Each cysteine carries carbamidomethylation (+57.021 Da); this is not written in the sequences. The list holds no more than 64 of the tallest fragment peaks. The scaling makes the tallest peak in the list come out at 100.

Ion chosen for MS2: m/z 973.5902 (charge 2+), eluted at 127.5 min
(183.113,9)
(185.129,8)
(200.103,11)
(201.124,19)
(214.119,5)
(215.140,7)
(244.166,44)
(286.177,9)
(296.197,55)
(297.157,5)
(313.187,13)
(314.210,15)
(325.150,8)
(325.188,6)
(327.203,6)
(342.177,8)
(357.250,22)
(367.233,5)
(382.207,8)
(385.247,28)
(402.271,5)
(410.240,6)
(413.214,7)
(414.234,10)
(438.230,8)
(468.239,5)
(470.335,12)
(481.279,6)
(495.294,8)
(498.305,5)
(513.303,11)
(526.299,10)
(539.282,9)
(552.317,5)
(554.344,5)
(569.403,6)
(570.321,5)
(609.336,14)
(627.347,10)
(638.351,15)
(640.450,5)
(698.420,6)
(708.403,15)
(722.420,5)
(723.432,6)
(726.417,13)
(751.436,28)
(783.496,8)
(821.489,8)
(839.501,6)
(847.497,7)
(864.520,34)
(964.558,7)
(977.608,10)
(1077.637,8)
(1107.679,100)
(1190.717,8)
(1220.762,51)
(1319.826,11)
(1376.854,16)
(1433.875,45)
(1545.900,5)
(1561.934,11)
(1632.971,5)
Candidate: GIEDVIIKTLISAHPVIK (confidence 60%)
Precursor neutral mass: 1945.166 Da
Peak annotations:
751.436  y7
864.520  y8
977.608  y9
1319.826  y12
847.497  y8-NH3
964.558  precursor-H2O++

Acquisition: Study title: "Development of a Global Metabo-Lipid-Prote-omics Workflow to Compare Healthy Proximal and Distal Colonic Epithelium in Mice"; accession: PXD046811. Species sampled: Mus musculus. The digest was prepared with trypsin. Instrument and fragmentation method: Q Exactive HF-X, HCD.